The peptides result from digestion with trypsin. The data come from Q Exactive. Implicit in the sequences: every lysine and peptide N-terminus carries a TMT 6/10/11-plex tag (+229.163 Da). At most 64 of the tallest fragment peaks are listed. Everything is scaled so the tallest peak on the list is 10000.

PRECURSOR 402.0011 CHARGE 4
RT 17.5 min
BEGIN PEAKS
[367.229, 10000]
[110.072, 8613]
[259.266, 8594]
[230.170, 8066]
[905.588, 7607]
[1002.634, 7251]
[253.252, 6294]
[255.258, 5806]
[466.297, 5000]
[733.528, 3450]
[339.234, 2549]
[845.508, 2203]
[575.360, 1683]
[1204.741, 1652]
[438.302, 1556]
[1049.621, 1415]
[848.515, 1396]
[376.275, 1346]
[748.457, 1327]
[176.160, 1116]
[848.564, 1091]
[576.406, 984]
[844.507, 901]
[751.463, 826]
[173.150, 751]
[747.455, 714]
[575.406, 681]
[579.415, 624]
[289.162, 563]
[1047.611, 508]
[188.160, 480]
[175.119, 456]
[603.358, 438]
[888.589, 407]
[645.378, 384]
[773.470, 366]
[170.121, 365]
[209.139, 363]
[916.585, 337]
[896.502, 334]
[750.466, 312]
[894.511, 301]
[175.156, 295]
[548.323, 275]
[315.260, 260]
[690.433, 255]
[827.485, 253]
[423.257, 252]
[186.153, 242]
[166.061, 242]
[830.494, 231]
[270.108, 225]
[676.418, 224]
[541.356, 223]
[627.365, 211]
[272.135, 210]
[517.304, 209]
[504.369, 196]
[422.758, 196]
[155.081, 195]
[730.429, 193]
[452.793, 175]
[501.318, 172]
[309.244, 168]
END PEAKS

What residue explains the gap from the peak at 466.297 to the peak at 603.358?
The spacing of 137.061 matches histidine (H), whose residue mass is 137.059.

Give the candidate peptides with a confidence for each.
* HVHPGDKK (confident)

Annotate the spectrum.
immonium H = 110.072, internal PG = 155.081, intact tag = 230.170, internal PGD = 270.108, a1 = 339.234, b1 = 367.229, y1 = 376.275, a2 = 438.302, b2 = 466.297, a3 = 575.360, b3 = 603.358, internal PGDK = 627.365, y2 = 733.528, y3 = 848.564, y4 = 905.588, y5 = 1002.634